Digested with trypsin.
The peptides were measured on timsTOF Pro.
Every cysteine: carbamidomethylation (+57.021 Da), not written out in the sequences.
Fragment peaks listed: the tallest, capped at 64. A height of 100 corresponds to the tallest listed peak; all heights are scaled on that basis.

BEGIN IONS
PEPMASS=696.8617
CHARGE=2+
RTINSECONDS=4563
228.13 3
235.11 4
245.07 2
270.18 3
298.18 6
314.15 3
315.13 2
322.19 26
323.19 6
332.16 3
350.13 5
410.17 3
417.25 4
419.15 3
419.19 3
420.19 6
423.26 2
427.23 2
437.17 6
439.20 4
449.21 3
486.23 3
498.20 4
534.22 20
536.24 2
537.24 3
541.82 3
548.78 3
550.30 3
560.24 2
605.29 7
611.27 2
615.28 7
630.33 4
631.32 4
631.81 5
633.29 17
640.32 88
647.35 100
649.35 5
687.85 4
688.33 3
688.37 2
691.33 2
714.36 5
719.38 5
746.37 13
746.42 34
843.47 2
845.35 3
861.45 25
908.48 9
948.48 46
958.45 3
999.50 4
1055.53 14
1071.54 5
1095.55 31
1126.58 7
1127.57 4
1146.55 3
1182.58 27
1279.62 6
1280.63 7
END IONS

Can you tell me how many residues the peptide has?
12 amino acid residues.

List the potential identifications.
IPSFSDVPIDFR
Assignment confidence: 0.99
Other contenders: n/a

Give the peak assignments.
mz,ion
322.19,y2
550.30,y4
647.35,y5
746.42,y6
861.45,y7
948.48,y8
1095.55,y9
1182.58,y10
1279.62,y11
640.32,y11²⁺
298.18,b3
746.37,b7
1071.54,b10
420.19,y3-NH3
630.33,y5-NH3
631.32,y11-H2O²⁺
631.81,y11-NH3²⁺
270.18,a3
687.85,parent-H2O²⁺
235.11,int. SF
314.15,int. PSF-H2O
332.16,int. PSF
350.13,int. FSD
419.19,int. PSFS
437.17,int. SFSD
449.21,int. FSDV
633.29,int. PSFSDV
1280.63,y11 M+1

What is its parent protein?
Xanthine dehydrogenase (EDS130_LOCUS24308, A0A813RVQ0, Adineta ricciae), residues 1222 to 1233 (other genes whose proteins hold it: 2).

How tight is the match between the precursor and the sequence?
Error +0.2 ppm vs. calculated m/z 696.8615.

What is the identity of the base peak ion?
mz=647.35; ion=y5; description=the last 5 residues (PIDFR), charge 1+

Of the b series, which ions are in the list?
b3, b7 and b10.